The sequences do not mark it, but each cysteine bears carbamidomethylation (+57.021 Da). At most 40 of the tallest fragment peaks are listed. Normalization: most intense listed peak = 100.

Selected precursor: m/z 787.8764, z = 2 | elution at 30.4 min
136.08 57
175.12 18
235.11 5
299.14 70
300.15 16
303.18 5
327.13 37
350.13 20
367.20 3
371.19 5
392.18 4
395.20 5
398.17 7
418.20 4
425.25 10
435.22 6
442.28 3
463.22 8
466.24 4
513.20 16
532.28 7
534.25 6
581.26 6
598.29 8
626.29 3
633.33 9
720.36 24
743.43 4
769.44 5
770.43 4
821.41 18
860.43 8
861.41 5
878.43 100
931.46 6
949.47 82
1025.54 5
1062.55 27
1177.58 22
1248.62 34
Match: YYADLAGTSTTQQR (prob. 99%)
PTMs: none
Explained intensity: 90%
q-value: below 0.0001
Organism: Frankia alni
Stretches of unproven order: T11-Q12
Assigned peaks: {"175.12": "y1", "303.18": "y2", "532.28": "y4", "633.33": "y5", "720.36": "y6", "821.41": "y7", "878.43": "y8", "949.47": "y9", "1062.55": "y10", "1177.58": "y11", "1248.62": "y12", "327.13": "b2", "398.17": "b3", "513.20": "b4", "626.29": "b5", "860.43": "y8-H2O", "861.41": "y8-NH3", "931.46": "y9-H2O", "466.24": "y9-H2O++", "299.14": "a2", "598.29": "a5", "235.11": "int. YA", "300.15": "int. ADL", "350.13": "int. YAD", "371.19": "int. ADLA", "463.22": "int. YADL", "136.08": "imm Y"}

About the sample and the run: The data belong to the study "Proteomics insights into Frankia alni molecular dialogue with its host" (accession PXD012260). Source species: Frankia alni ACN14a. The sample: strain: ACN14a. Proteolysis: trypsin. Source instrument: Q Exactive.